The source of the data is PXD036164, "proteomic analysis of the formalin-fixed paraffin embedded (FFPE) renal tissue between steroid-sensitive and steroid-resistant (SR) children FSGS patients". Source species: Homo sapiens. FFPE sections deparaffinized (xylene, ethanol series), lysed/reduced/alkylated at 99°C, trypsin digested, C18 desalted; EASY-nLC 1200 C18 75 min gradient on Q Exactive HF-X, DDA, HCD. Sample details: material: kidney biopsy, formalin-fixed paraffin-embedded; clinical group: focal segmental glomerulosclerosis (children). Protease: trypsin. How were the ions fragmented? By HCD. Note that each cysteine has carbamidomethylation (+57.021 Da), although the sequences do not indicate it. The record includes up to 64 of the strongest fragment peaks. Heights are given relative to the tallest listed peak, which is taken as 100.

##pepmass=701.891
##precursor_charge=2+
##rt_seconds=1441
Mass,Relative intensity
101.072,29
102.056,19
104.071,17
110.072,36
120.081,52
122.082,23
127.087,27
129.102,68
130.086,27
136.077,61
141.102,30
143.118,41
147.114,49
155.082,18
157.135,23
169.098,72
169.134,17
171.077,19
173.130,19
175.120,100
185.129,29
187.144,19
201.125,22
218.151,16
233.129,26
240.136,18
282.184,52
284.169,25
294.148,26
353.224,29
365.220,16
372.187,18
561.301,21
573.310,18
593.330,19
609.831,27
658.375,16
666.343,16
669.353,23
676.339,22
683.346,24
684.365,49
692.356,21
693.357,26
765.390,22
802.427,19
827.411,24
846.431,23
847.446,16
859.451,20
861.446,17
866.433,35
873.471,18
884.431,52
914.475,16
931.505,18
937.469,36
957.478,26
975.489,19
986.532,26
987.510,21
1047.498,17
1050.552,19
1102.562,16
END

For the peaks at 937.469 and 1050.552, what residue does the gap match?
Observed difference: 113.083. Matching residue: leucine or isoleucine (L/I). Residue mass: 113.084.

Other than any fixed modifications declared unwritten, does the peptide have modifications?
Yes, it bears deamidation on N9 and oxidation on M13.

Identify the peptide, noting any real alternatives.
LAPALATGN(deam)TVVM(ox)K
ID confidence: probable

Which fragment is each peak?
129.102 → y1-H2O
130.086 → y1-NH3
147.114 → y1
157.135 → a2
185.129 → b2
240.136 → internal-APA
282.184 → b3
294.148 → y2
353.224 → b4
561.301 → y11++
593.330 → y5
609.831 → y12++
765.390 → y7
866.433 → y8
873.471 → y9-CH4SO
937.469 → y9
1050.552 → y10

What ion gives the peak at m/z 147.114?
m/z 147.114 is labelled y1, which refers to the last residue (K), charge 1+.

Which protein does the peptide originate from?
Aldehyde dehydrogenase X, mitochondrial (ALDH1B1, P30837), residues 196 to 209.

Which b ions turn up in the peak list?
b2, b3 and b4.